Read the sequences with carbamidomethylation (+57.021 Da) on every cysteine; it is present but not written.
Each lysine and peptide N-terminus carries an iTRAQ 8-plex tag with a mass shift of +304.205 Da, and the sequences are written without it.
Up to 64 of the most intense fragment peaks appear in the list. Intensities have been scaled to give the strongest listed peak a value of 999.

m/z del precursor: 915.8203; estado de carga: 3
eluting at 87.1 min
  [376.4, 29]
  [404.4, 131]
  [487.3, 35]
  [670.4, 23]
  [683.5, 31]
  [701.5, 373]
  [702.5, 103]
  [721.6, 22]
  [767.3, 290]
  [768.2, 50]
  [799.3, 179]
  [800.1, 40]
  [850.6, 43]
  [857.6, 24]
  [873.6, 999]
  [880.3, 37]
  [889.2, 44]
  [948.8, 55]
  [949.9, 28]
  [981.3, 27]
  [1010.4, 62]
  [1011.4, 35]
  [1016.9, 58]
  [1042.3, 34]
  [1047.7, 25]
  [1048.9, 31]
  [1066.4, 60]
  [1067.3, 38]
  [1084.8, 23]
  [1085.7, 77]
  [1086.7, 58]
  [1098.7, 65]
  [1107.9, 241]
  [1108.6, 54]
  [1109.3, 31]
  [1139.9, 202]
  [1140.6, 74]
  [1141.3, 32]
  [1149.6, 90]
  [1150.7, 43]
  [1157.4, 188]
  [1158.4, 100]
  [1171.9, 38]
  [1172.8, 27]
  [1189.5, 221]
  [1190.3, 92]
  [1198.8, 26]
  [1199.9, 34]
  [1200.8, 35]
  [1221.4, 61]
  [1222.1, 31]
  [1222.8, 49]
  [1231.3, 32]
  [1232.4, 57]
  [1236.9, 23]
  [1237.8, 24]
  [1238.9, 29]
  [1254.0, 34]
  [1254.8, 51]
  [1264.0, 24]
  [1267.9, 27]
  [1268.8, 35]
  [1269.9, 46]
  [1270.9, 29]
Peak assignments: 799.3 [y13++], 404.4 [b1+ +V], 850.6 [b5+], 1149.6 [b8+ +ALD], 1042.3 [b16++], 376.4 [a1+], 1150.7 [b8+ isotope]
Top candidate: VM(ox)VAEALDISRETYLAILM(ox)DR
Conf.: 0.90
Cleavages seen: 4 of 20; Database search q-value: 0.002; Measured neutral mass: 2744.439 Da

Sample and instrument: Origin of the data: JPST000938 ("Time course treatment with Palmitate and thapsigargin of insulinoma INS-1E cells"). The sample under study is from Rattus rattus. Experimental condition: material: INS-1E insulinoma cells; strain: INS-1E. Protein cleavage by trypsin. Precursors were fragmented using CID; instrument: LTQ Orbitrap Velos. Low-resolution MS/MS; allow 0.5 m/z on fragment masses.